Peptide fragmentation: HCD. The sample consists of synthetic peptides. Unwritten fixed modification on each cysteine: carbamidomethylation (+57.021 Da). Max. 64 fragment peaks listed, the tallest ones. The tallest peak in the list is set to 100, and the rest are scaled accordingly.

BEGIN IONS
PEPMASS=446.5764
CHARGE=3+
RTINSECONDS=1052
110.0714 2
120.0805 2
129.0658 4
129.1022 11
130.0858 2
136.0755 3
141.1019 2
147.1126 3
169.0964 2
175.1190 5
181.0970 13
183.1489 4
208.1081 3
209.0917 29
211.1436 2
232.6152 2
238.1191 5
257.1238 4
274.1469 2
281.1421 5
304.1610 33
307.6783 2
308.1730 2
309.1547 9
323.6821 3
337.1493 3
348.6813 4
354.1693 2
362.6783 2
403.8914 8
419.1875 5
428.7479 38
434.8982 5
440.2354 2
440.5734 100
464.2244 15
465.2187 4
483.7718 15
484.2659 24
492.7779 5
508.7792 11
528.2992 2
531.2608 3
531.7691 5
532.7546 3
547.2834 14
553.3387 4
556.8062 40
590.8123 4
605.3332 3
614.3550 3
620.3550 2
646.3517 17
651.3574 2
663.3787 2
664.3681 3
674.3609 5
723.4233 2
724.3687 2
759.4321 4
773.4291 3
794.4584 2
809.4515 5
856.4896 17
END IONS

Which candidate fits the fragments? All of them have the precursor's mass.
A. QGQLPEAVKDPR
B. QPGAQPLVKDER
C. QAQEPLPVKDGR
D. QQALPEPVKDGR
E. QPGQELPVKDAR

Answer: B
b and y ions matched in the spectrum: 4 for A, 14 for B, 2 for C, 3 for D and 5 for E.

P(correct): 99%
Fragment ions: int. GA = 129.0658 | y1 = 175.1190 | int. PL-CO = 183.1489 | b2-H2O = 208.1081 | b2-NH3 = 209.0917 | int. PL = 211.1436 | int. GAQ = 257.1238 | y4 2+ = 274.1469 | y2 = 304.1610 | y5 2+ = 323.6821 | b4-NH3 = 337.1493 | y11 3+ = 403.8914 | y3 = 419.1875 | y7 2+ = 428.7479 | p-H2O 3+ = 440.5734 | b5-H2O = 464.2244 | y8-H2O 2+ = 483.7718 | y8-NH3 2+ = 484.2659 | y8 2+ = 492.7779 | b10-H2O 2+ = 508.7792 | y9 2+ = 528.2992 | y4 = 547.2834 | int. PLVKD = 553.3387 | y10 2+ = 556.8062 | y11 2+ = 605.3332 | y5 = 646.3517 | b7-H2O = 674.3609 | y6 = 759.4321 | b8-H2O = 773.4291 | y7 = 856.4896